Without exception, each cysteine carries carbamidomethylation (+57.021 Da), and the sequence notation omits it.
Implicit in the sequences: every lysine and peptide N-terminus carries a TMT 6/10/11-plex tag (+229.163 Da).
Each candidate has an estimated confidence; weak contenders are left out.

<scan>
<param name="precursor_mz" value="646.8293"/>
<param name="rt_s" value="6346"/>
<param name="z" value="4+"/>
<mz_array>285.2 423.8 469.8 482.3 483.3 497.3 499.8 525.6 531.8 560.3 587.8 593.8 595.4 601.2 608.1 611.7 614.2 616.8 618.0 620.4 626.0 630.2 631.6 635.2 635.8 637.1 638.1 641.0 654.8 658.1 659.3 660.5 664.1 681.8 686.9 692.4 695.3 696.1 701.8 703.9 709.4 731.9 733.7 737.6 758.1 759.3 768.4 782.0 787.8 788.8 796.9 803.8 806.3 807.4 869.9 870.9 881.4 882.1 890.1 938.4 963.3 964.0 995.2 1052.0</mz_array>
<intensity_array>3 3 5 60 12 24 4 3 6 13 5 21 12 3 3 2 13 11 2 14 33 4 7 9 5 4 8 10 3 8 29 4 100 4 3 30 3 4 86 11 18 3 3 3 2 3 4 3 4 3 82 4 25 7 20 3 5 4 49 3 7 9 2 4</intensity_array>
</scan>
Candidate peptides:
1. TDNVFWGEHFEFHNLPPLR (0.99)
Mods: only the fixed ones
Molecular formula: C119[13C]4H171N30[15N]O31
Calculated monoisotopic mass: 2583.2862 Da
Bond coverage: 13 of 18
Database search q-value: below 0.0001
Protein match: Disabled homolog 2-interacting protein (Dab2ip, Q3UHC7)
Organism: Mus musculus
Measured neutral mass: 2583.288 Da
Residues the ladder does not order: T1-N3, P16-R19
Fragment assignments:
y4	482.3
y4 13C	483.3
y8(2+)	497.3
b3	560.3
y14(3+)	593.8
y5	595.4
b13(3+)	626.0
y10(2+)	635.2
b4	659.3
b14(3+)	664.1
y6-17	692.4
b15(3+)	701.8
y11(2+)	703.9
y6	709.4
b10(2+)	731.9
y12(2+)	768.4
y13(2+)	796.9
b5	806.3
b5 13C	807.4
b12(2+)	869.9
y14(2+)	890.1
b13(2+)	938.4
b15(2+)	1052.0

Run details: Sample species: Mus musculus. Protein digestion was performed with trypsin. The fragments were produced by CID. Expect fragment mass errors of up to 0.5 m/z.